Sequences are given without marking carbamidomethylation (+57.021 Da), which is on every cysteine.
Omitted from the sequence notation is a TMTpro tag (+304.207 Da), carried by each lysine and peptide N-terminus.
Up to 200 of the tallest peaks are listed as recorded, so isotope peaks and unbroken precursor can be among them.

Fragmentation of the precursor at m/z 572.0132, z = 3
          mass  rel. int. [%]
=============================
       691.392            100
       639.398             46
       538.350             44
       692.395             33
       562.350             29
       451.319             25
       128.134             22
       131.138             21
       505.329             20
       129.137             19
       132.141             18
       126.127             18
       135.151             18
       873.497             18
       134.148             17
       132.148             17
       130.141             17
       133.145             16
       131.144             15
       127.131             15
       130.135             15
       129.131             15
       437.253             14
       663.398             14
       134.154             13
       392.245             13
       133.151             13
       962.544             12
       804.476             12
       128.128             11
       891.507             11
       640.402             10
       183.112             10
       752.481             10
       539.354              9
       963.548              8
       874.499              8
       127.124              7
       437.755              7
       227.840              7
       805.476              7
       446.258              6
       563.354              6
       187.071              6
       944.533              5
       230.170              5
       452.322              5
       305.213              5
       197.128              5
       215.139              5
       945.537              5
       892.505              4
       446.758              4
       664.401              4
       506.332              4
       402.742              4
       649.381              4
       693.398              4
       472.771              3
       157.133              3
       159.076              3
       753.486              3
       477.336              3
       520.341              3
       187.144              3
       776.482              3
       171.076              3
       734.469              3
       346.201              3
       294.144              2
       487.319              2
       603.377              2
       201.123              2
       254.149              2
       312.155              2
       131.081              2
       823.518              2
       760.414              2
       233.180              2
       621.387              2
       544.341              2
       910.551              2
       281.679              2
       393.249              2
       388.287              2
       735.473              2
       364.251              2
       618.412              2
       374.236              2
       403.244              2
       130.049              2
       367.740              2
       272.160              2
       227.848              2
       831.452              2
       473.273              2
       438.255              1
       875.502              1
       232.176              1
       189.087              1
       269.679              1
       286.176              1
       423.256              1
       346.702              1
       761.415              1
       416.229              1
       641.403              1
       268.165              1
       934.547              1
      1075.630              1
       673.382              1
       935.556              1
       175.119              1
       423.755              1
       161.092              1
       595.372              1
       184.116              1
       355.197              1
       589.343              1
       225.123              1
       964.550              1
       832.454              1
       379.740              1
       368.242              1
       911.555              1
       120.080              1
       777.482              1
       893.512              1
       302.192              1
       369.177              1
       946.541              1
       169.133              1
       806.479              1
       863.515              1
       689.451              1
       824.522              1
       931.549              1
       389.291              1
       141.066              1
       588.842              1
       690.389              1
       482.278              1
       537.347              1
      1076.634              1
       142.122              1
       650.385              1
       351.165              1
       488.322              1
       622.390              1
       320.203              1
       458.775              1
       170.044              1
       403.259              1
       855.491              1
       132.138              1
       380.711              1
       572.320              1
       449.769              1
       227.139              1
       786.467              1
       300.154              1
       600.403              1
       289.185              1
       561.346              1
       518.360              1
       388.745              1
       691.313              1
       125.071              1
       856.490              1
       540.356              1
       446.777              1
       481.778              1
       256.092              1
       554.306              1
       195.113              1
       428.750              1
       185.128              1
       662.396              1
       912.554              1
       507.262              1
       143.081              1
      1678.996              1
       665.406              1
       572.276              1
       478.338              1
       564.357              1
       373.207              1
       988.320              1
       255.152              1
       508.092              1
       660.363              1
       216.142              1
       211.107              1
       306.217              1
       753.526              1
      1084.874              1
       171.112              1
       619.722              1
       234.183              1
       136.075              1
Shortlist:
- SLGEISALTSK - 99%
Mods: only the fixed ones; Molecular formula: C63[13C]14H134N14[15N]4O24; Mass error: +0.5 ppm; Intensity explained: 86%; Bonds covered: 10 of 10; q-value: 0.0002; Protein: Vinculin (VCL, P18206); Protein's organism: Homo sapiens; Residues whose order the peaks leave open: none
Ions assigned:
451.32 y1
538.35 y2
269.68 y2(2+)
639.40 y3
320.20 y3(2+)
752.48 y4
823.52 y5
910.55 y6
392.25 b1
505.33 b2
562.35 b3
691.39 b4
804.48 b5
891.51 b6
962.54 b7
1075.63 b8
520.34 y2-H2O
621.39 y3-H2O
734.47 y4-H2O
367.74 y4-H2O(2+)
403.26 y5-H2O(2+)
446.78 y6-H2O(2+)
487.32 b2-H2O
544.34 b3-H2O
673.38 b4-H2O
786.47 b5-H2O
873.50 b6-H2O
944.53 b7-H2O
364.25 a1
477.34 a2
663.40 a4
776.48 a5
863.52 a6
934.55 a7
131.08 SA-CO internal
141.07 SA-H2O internal
157.13 AL-CO internal
159.08 SA internal
161.09 TS-CO internal
171.08 TS-H2O internal
171.11 LG internal
183.11 IS-H2O internal
185.13 AL internal
187.07 GE internal
187.14 LT-CO internal
189.09 TS internal
197.13 LT-H2O internal
201.12 IS internal
215.14 LT internal
254.15 ISA-H2O internal
268.17 ALT-H2O internal
272.16 ISA internal
286.18 ALT internal
300.15 LGE internal
373.21 SALT internal
305.21 intact tag
126.13 reporter ion
127.12 reporter ion
127.13 reporter ion
128.13 reporter ion
128.13 reporter ion
129.13 reporter ion
129.14 reporter ion
130.14 reporter ion
130.14 reporter ion
131.14 reporter ion
131.14 reporter ion
132.14 reporter ion
132.14 reporter ion
132.15 reporter ion
133.15 reporter ion
133.15 reporter ion
134.15 reporter ion
134.15 reporter ion
135.15 reporter ion
184.12 IS-H2O internal+i
216.14 LT internal+i
255.15 ISA-H2O internal+i
306.22 intact tag+i
368.24 y4-H2O(2+)+i
393.25 b1+i
452.32 y1+i
478.34 a2+i
488.32 b2-H2O+i
506.33 b2+i
539.35 y2+i
540.36 y2+2i
563.35 b3+i
564.36 b3+2i
622.39 y3-H2O+i
640.40 y3+i
641.40 y3+2i
664.40 a4+i
665.41 a4+2i
692.40 b4+i
693.40 b4+2i
735.47 y4-H2O+i
753.49 y4+i
777.48 a5+i
805.48 b5+i
806.48 b5+2i
824.52 y5+i
874.50 b6-H2O+i
875.50 b6-H2O+2i
892.51 b6+i
893.51 b6+2i
911.56 y6+i
912.55 y6+2i
935.56 a7+i
945.54 b7-H2O+i
946.54 b7-H2O+2i
963.55 b7+i
964.55 b7+2i
1076.63 b8+i

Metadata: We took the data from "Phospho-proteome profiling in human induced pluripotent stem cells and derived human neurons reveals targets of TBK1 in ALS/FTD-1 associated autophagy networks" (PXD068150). Taxon: Homo sapiens. The sample: method: TMTpro 18-plex, Orbitrap HCD MS2. The proteins were cleaved with trypsin. Fragmentation type: HCD.